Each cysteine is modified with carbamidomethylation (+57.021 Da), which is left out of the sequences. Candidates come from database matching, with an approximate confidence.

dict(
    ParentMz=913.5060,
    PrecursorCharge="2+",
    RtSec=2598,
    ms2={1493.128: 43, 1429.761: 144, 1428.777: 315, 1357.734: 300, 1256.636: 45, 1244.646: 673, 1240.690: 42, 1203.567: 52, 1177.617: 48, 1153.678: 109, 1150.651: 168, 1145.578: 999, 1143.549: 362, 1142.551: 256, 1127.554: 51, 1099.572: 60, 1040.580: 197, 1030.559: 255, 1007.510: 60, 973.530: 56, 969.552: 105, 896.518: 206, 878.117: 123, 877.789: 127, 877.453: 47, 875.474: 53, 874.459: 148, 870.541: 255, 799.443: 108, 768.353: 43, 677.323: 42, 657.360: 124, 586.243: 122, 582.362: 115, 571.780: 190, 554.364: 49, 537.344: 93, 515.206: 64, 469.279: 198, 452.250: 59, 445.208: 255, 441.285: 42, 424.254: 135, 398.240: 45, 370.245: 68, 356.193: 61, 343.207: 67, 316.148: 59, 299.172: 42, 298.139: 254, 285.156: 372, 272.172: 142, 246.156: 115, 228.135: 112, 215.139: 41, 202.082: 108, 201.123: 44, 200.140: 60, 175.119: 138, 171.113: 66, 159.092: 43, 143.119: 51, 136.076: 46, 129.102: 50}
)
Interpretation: GLNIALVN[Deamidated]GVSGELIEAR
Chance of being right: 0.99
Other possibilities: none close
Modified residues: deamidation on N8
Chemical formula: C79H136N22O27
Intensity explained: 48%
Protein's organism: Homo sapiens
Measured neutral mass: 1824.997 Da
Residues the ladder does not order: G1-L2, S11-E16
Matched peaks: 1145.58: y11, 1244.65: y12, 285.16: b3, 1428.78: y14, 1357.73: y13, 1030.56: y10, 469.28: b5, 874.46: y8, 175.12: y1, 582.36: b6, 246.16: y2, 228.14: int. LN, 370.25: a4, 171.11: b2, 200.14: int. LN-CO, 452.25: b5-NH3, 973.53: y9, 143.12: a2, 554.36: a6, 398.24: b4, 441.29: a5, 299.17: int. NIA

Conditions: Sample origin: Homo sapiens. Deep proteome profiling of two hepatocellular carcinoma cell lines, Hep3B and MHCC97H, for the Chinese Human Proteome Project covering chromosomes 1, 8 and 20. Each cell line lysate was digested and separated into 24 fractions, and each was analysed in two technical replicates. Fragmentation used: HCD.